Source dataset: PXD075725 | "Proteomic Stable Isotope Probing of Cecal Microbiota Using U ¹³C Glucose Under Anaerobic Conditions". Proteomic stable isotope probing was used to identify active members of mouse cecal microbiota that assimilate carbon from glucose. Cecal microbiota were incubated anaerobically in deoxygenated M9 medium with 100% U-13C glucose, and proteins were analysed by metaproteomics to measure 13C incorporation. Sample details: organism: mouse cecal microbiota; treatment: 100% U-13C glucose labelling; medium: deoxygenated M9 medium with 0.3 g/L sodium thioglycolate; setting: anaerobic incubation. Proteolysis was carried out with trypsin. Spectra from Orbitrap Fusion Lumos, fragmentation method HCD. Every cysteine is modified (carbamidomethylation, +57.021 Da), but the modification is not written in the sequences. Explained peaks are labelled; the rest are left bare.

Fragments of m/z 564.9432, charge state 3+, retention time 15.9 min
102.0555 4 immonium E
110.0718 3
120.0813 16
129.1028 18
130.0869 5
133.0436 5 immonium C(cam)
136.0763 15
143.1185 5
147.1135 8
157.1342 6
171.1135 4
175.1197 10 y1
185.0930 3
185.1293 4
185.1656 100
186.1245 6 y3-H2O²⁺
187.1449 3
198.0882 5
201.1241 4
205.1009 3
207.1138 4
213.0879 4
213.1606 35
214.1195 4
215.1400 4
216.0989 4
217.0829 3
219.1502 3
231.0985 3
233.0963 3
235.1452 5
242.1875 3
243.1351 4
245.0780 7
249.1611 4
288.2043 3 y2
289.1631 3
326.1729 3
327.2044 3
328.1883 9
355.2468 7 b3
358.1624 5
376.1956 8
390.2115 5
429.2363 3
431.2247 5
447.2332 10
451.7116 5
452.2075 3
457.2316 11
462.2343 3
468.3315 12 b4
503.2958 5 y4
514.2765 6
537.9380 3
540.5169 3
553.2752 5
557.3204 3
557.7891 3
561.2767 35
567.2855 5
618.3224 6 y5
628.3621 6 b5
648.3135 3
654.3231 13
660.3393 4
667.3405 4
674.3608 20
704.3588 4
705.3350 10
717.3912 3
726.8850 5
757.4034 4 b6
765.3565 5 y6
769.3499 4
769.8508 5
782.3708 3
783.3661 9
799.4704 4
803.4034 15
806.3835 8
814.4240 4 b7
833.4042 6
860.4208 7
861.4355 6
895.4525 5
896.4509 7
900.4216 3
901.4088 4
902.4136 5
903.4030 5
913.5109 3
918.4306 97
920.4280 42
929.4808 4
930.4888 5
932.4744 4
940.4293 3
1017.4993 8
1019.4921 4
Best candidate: RVVICEGNM(+15.99)DNTLR
Match probability: 90%
PTMs: oxidation on M9; Molecular formula: C67H117N23O24S2; Theoretical neutral mass: 1691.8083 Da; Explained intensity: 9%